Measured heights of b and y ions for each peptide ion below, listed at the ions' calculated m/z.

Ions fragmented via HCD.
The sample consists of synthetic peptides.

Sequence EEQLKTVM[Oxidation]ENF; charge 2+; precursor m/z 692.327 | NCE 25
166.09 / 711 <y1>
259.09 / 641 <b2>
280.13 / 981 <y2>
387.15 / 999 <b3>
409.17 / 388 <y3>
414.73 / 43 <b7^2>
488.24 / 189 <b8^2>
499.25 / 24 <y8^2>
500.24 / 513 <b4>
552.77 / 278 <b9^2>
556.21 / 509 <y4>
563.28 / 126 <y9^2>
609.79 / 398 <b10^2>
628.33 / 194 <b5>
655.28 / 71 <y5>
729.38 / 204 <b6>
756.32 / 185 <y6>
828.45 / 454 <b7>
884.42 / 767 <y7>
975.48 / 555 <b8>
997.50 / 487 <y8>
1104.52 / 531 <b9>
1125.56 / 262 <y9>
1218.57 / 146 <b10>

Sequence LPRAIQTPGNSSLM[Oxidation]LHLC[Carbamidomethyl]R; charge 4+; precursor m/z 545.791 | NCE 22
175.12 / 12 <y1>
335.15 / 8 <y2>
340.22 / 148 <b6^2>
390.74 / 210 <b7^2>
438.28 / 6 <b4>
439.27 / 14 <b8^2>
448.23 / 12 <y3>
467.56 / 893 <y12^3>
467.78 / 22 <b9^2>
479.75 / 9 <y7^2>
501.25 / 102 <y13^3>
523.27 / 50 <y8^2>
524.80 / 16 <b10^2>
551.37 / 40 <b5>
566.78 / 59 <y9^2>
568.31 / 19 <b11^2>
585.29 / 14 <y4>
623.81 / 63 <y10^2>
652.32 / 149 <y11^2>
657.34 / 8 <y17^3>
668.37 / 8 <b13^2>
669.35 / 36 <b18^3>
679.42 / 94 <b6>
689.69 / 48 <y18^3>
698.38 / 11 <y5>
700.84 / 999 <y12^2>
751.37 / 136 <y13^2>
780.47 / 257 <b7>
845.41 / 7 <y6>

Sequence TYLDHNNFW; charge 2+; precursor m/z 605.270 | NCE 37
205.10 / 999 <y1>
265.12 / 535 <b2>
352.17 / 189 <y2>
378.20 / 41 <b3>
493.23 / 58 <b4>
630.29 / 287 <b5>
717.31 / 92 <y5>
744.33 / 519 <b6>
832.34 / 43 <y6>
858.37 / 508 <b7>
945.42 / 75 <y7>
1005.44 / 84 <b8>

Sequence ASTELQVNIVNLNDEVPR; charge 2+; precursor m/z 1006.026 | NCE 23
175.12 / 25 <y1>
272.17 / 677 <y2>
371.24 / 128 <y3>
389.17 / 84 <b4>
500.28 / 71 <y4>
502.25 / 174 <b5>
615.31 / 105 <y5>
630.31 / 222 <b6>
729.35 / 659 <y6>
729.38 / 659 <b7>
755.40 / 38 <y13^2>
811.95 / 74 <y14^2>
842.44 / 166 <y7>
843.42 / 151 <b8>
876.47 / 12 <y15^2>
926.99 / 37 <y16^2>
956.48 / 999 <y8>
956.50 / 999 <b9>
1055.55 / 926 <y9>
1055.57 / 926 <b10>
1168.63 / 189 <y10>
1169.62 / 119 <b11>
1282.68 / 858 <y11>
1282.70 / 858 <b12>
1381.74 / 320 <y12>
1396.74 / 25 <b13>
1509.80 / 172 <y13>
1511.77 / 10 <b14>
1622.89 / 25 <y14>
1640.81 / 27 <b15>
1739.88 / 75 <b16>

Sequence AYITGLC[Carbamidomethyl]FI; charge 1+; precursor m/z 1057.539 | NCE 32
235.11 / 999 <b2>
279.17 / 208 <y2>
348.19 / 270 <b3>
439.20 / 452 <y3>
449.24 / 305 <b4>
506.26 / 757 <b5>
619.34 / 209 <b6>

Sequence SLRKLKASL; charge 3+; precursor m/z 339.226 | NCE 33
132.10 / 999 <y1>
179.12 / 33 <b3^2>
201.12 / 374 <b2>
219.13 / 387 <y2>
243.16 / 28 <b4^2>
290.17 / 18 <y3>
299.71 / 177 <b5^2>
357.22 / 517 <b3>
363.75 / 601 <b6^2>
399.27 / 607 <b7^2>
408.28 / 528 <y7^2>
418.27 / 294 <y4>
442.79 / 382 <b8^2>
464.82 / 303 <y8^2>
485.32 / 802 <b4>
531.35 / 42 <y5>
598.40 / 493 <b5>
659.45 / 32 <y6>
726.50 / 319 <b6>
797.54 / 55 <b7>
815.55 / 39 <y7>

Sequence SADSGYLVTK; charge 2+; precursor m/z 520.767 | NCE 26
147.11 / 34 <y1>
159.08 / 517 <b2>
248.16 / 121 <y2>
274.10 / 179 <b3>
347.23 / 61 <y3>
361.14 / 46 <b4>
384.22 / 12 <y7^2>
418.16 / 15 <b5>
441.73 / 24 <y8^2>
460.31 / 58 <y4>
477.25 / 11 <y9^2>
581.22 / 13 <b6>
623.38 / 60 <y5>
680.40 / 244 <y6>
694.30 / 15 <b7>
767.43 / 344 <y7>
793.37 / 14 <b8>
882.46 / 999 <y8>
894.42 / 6 <b9>
953.49 / 46 <y9>

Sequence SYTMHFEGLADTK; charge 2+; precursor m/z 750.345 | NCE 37
147.11 / 443 <y1>
248.16 / 999 <y2>
251.10 / 415 <b2>
352.15 / 417 <b3>
363.19 / 191 <y3>
434.22 / 184 <y4>
483.19 / 15 <b4>
509.25 / 132 <y9^2>
547.31 / 45 <y5>
569.26 / 13 <b10^2>
574.77 / 32 <y10^2>
604.33 / 231 <y6>
620.25 / 264 <b5>
733.37 / 218 <y7>
767.32 / 169 <b6>
880.44 / 360 <y8>
896.36 / 111 <b7>
953.38 / 178 <b8>
1017.50 / 194 <y9>
1066.47 / 86 <b9>
1137.50 / 34 <b10>
1148.54 / 62 <y10>
1249.59 / 35 <y11>
1252.53 / 60 <b11>

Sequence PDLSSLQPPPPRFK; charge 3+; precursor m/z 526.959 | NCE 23
147.11 / 43 <y1>
213.09 / 72 <b2>
322.70 / 16 <y5^2>
326.17 / 43 <b3>
413.20 / 30 <b4>
419.75 / 999 <y7^2>
483.78 / 58 <y8^2>
500.24 / 98 <b5>
583.84 / 29 <y10^2>
613.32 / 174 <b6>
627.35 / 74 <y11^2>
644.39 / 95 <y5>
683.90 / 90 <y12^2>
741.41 / 282 <y13^2>
838.49 / 378 <y7>

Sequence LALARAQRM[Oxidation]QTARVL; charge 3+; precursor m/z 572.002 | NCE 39
132.10 / 215 <y1>
185.13 / 999 <b2>
231.17 / 144 <y2>
298.21 / 156 <b3>
387.27 / 37 <y3>
440.78 / 408 <b8^2>
458.31 / 425 <y4>
514.30 / 63 <b9^2>
525.35 / 80 <b5>
559.36 / 269 <y5>
595.33 / 62 <y10^2>
673.38 / 42 <y11^2>
687.41 / 340 <y6>
724.45 / 81 <b7>